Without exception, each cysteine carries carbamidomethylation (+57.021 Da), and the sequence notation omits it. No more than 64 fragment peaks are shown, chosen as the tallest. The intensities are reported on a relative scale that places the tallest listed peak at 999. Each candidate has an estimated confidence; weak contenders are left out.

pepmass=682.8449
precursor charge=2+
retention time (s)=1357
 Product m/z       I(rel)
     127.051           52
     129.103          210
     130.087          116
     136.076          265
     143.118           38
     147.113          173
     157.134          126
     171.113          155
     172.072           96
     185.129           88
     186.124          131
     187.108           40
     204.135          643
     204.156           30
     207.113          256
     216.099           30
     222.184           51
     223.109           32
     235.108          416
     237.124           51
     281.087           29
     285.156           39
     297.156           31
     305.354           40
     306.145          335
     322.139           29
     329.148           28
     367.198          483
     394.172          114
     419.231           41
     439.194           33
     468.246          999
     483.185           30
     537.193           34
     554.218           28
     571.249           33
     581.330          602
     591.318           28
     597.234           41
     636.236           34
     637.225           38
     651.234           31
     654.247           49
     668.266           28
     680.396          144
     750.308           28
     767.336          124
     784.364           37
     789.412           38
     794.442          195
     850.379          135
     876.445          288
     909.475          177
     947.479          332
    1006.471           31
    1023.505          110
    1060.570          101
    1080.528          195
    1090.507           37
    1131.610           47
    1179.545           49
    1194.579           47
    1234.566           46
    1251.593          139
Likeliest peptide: LGNGNDNVITYGK
Confidence: 99%
Other contenders: none
Molecular formula: C58H93N17O21 | Theoretical neutral mass: 1363.6732 Da | Precursor mass error: +1.5 ppm | Intensity explained: 64% | Bonds covered: 12 of 12 | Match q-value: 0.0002
Peak identities:
mz,ion
129.103,y_1-H2O
130.087,y_1-NH3
136.076,imm. Y
143.118,a_2
147.113,y_1
171.113,b_2
172.072,internal GN
186.124,y_2-H2O
187.108,y_2-NH3
204.135,y_2
285.156,b_3
322.139,internal TYG
329.148,internal DNV
367.198,y_3
439.194,b_5-NH3
468.246,y_4
554.218,b_6-NH3
571.249,b_6
581.330,y_5
668.266,b_7-NH3
680.396,y_6
767.336,b_8-NH3
784.364,b_8
794.442,y_7
909.475,y_8
1023.505,y_9
1080.528,y_10
1194.579,y_11
1234.566,y_12-NH3
1251.593,y_12

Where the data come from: The specimen is from Verticillium dahliae JR2. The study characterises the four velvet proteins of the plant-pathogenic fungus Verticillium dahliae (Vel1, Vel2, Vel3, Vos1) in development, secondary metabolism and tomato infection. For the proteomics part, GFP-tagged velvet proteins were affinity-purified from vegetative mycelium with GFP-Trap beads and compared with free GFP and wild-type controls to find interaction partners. Experimental condition: strain: JR2; material: vegetative mycelium; medium: potato dextrose medium; time: 72 h growth; extract: GFP-Trap affinity pull-down eluate. Protein cleavage by trypsin. The mass spectrometer used was Q Exactive HF, with HCD as the fragmentation method.